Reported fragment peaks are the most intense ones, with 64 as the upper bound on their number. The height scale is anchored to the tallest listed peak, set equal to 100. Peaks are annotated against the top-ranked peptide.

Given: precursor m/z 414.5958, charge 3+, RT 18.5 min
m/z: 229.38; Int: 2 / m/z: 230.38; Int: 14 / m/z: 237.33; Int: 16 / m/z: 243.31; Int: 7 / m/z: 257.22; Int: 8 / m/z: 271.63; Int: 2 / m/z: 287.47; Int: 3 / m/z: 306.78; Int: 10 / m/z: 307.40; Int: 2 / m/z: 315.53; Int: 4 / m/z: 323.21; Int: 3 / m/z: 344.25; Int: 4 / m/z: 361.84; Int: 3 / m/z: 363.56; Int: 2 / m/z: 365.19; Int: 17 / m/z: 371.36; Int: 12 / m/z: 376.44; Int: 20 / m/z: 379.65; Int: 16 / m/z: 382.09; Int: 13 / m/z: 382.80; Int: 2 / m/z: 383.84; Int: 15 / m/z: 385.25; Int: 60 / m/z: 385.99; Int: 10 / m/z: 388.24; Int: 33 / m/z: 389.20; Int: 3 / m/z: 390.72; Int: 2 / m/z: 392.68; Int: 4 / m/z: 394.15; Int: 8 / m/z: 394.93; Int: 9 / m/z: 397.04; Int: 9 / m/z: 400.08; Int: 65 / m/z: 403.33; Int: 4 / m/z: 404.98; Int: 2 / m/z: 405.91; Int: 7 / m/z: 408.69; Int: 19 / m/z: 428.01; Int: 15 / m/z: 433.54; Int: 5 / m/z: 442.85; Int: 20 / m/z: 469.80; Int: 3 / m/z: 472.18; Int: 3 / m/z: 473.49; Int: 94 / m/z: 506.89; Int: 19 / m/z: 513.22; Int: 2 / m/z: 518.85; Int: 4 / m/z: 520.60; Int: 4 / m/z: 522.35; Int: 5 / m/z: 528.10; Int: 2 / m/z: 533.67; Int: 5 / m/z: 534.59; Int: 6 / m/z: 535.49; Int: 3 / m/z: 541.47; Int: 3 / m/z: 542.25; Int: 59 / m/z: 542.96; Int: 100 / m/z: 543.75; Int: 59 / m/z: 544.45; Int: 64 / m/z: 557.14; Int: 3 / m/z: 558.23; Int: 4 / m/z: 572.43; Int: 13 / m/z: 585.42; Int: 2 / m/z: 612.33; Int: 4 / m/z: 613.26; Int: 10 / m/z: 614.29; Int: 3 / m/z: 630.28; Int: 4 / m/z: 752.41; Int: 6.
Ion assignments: 473.49 = y2 | 237.33 = y2²⁺ | 379.65 = y5²⁺ | 428.01 = y6²⁺ | 388.24 = b2 | 542.25 = b4 | 613.26 = b5 | 385.25 = b6²⁺ | 376.44 = y1 or b6-H2O²⁺ | 408.69 = parent-H2O³⁺ | 389.20 = b2 iso1 | 614.29 = b5 iso1
Peptide: (+229.16)-GTPGARPK(+229.16)
Estimated probability: 99%
Modifications: a TMT 6/10/11-plex tag on the N-terminus and a TMT 6/10/11-plex tag on K8 | Monoisotopic mass: 1240.7658 Da | Error: -0.1 ppm | Share of listed intensity explained: 37% | Backbone bonds with an ion: 5 of 7 | Protein: G-protein coupled receptor-associated sorting protein 1 (Gprasp1, Q5U4C1) | Precursor neutral mass: 1240.766 Da

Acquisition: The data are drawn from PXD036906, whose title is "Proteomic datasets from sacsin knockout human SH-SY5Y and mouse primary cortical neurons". Organism of origin: Mus musculus. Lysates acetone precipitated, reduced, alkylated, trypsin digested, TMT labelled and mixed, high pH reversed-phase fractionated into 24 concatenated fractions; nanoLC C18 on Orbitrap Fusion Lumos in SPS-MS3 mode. Protease: trypsin. Precursors were fragmented using CID. MS2 resolution: low (0.5 m/z tolerance).